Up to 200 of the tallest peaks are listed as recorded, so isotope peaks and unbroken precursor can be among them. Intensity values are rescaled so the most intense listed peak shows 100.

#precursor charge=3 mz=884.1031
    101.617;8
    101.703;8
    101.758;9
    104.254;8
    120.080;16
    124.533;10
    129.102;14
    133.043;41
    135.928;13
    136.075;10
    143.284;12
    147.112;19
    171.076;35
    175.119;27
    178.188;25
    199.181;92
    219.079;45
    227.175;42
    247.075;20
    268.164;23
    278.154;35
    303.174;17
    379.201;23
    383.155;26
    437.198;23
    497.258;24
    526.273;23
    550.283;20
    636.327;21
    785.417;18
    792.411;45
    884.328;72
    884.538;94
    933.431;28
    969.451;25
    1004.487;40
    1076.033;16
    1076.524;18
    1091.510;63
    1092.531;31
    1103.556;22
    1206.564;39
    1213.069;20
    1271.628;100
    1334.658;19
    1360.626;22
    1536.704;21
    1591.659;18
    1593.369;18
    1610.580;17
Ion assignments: 175.119 y1 +R | 437.198 y3 +MM | 550.283 y4 +I | 792.411 y6 +LE | 1004.487 y8 +PD | 1091.510 y9 +S | 1206.564 y10 +D | 1334.658 y11 +K | 1536.704 y13 +DS | 933.431 y16^2 +TVE | 1076.033 y19^2 +TLA | 227.175 b2 +IL | 199.181 a2
Rank 1: ILGSETLATVEDSKDSPDLEIMMR, probability 0.99
Calculated mass: 2649.2877 Da
Explained intensity: 33%
Bond coverage: 12 of 23
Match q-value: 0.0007
Stretches of unproven order: G3-E5, T6-A8, T9-E11, D12-S13, P17-D18, L19-E20

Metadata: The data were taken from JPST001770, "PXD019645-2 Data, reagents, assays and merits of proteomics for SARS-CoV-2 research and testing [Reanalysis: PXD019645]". The proteins underwent trypsin digestion. The measurements were made on Orbitrap Fusion Lumos.